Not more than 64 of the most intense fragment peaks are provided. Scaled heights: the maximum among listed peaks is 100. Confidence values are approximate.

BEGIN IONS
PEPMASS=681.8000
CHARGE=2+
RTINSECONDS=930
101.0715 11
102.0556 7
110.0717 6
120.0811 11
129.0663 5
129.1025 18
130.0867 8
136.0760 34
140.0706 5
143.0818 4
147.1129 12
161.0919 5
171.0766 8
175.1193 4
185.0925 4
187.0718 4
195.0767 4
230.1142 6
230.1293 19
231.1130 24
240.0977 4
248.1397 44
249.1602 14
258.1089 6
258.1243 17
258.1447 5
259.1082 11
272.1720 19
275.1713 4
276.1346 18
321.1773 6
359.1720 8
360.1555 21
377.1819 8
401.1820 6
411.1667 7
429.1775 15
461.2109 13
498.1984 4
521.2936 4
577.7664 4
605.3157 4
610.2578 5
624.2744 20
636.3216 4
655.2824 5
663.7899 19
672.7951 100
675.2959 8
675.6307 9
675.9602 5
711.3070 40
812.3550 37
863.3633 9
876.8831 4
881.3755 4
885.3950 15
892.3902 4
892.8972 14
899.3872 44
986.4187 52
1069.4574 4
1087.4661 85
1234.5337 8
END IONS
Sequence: QFTSSTSYNRGD - high, 99%
PTMs: none
Elemental formula: C56H83N17O23
Error: +0.5 ppm
Matched intensity: 63%
Protein match: Fibrinogen alpha chain (FGA, P02671)
Position in protein: 582-593
Precursor neutral mass: 1361.585 Da
Fragment assignments: 101.07 a1 | 120.08 imm. F | 136.08 imm. Y | 248.14 a2 | 258.12 b2-H2O | 259.11 b2-NH3 | 276.13 b2 | 359.17 b3-H2O | 360.16 b3-NH3 | 377.18 b3 | 461.21 y4 | 577.77 b10-H2O++ | 624.27 y5 | 672.80 prec-H2O++ | 711.31 y6 | 812.36 y7 | 881.38 y8-H2O | 899.39 y8 | 986.42 y9 | 1069.46 y10-H2O | 1087.47 y10 | 1234.53 y11

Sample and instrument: Sample species: Homo sapiens. Sample conditions: material: blood plasma; clinical group: obesity; extract: undepleted plasma digest. The fragmentation method was HCD.